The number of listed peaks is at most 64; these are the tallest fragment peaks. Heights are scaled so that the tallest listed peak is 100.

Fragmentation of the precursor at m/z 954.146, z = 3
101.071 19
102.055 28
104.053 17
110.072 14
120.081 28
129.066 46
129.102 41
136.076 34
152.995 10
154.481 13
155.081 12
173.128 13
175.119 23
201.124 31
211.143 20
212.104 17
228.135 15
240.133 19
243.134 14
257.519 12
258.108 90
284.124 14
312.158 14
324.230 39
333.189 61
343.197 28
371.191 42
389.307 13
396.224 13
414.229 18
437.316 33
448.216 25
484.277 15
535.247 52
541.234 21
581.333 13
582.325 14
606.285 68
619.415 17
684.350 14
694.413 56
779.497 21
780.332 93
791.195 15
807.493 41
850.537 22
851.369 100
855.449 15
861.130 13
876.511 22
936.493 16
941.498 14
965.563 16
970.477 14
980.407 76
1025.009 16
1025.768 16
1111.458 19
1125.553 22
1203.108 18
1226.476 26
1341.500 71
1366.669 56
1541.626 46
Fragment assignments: a2 (101.071), imm. E (102.055), imm. M (104.053), b2 (129.066), internal IS-28 (173.128), y1 (175.119), internal IS (201.124), internal LP (211.143), internal EL (243.134), b3 (258.108), internal LPL (324.230), y3 (333.189), a4 (343.197), b4 (371.191), internal LPLL (437.316), y4 (448.216), y5 (535.247), b6 (581.333), y6 (606.285), b7 (694.413), y7 (780.332), b8 (807.493), y8 (851.369), b9-18 (876.511), y9 (980.407), y10 (1111.458), y11 (1226.476), y12 (1341.500), y26(2+) (1366.669), y14 (1541.626)
Candidate sequences: {"GAELPLLISIAAAVSLDDMEAC[Propionamide]ASDGTR": 0.90}
Modifications: propionamide on C22
Chemical formula: C120H202N32O44S2
Intensity explained: 68%
Backbone bonds with an ion: 18 of 27
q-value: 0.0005
Species: Akkermansia muciniphila
Order taken from the database: G1-A2, P5-L6, S9-V14, S15-L16, G26-T27

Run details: The analysed material came from Akkermansia muciniphila ATCC BAA-835. Conditions of this sample: strain: MucT (ATCC BAA-835); material: cells; medium: basal medium; treatment: vehicle control; time: 21 h. The proteins underwent trypsin digestion. MS2 spectra: HCD, acquired on Orbitrap Exploris 480.